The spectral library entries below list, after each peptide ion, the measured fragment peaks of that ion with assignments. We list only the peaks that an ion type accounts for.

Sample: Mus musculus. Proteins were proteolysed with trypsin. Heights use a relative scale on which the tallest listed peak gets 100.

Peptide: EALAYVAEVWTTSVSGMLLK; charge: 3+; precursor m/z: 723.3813
102.055 18 a1
129.102 69 y1-H2O
130.086 19 y1-NH3
136.076 57 Y immonium
143.118 15 internal VA-CO
147.113 34 y1
157.134 15 internal AL-CO
159.091 100 W immonium
171.113 21 internal VA
173.092 25 a2
185.128 15 internal AL
201.087 62 b2
235.107 23 internal AY
260.197 18 y2
296.161 37 b3-H2O
300.155 27 internal VAE
314.171 24 b3
367.197 37 b4-H2O
530.261 18 b5-H2O
561.344 23 y5
647.338 17 b6
648.375 62 y6
747.450 29 y7
834.477 45 y8
847.411 23 b8
935.522 47 y9
1036.570 48 y10
1222.645 26 y11
ID confidence: 99%

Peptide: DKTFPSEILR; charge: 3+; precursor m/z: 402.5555
102.055 25 E immonium
120.081 89 F immonium
158.092 14 y1-NH3
175.119 100 y1
226.118 15 b2-H2O
244.130 14 b2
271.176 17 y2-NH3
288.203 61 y2
345.178 11 b3
474.232 21 b4-H2O
492.245 50 b4
512.319 15 y4-H2O
530.331 51 y4
599.352 15 y5-H2O
617.361 53 y5
696.404 18 y6-H2O
ID confidence: 99%